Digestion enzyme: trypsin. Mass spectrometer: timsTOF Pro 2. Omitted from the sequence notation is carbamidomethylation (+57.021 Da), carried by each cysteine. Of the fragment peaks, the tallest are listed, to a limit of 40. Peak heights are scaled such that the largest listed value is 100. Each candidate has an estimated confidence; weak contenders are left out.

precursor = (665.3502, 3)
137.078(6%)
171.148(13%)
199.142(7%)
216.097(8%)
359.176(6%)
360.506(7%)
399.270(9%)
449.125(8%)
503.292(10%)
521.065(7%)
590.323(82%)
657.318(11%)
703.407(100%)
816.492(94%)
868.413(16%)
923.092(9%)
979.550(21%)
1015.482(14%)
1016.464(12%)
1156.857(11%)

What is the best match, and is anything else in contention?
1. VVEQSNPNFYLISQVTR, 99%

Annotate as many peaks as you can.
y4 at 503.29; y5 at 590.32; y6 at 703.41; y7 at 816.49; y8 at 979.55; b2 at 199.14; b6 at 657.32; b8 at 868.41; b9 at 1015.48; a2 at 171.15; int QS at 216.10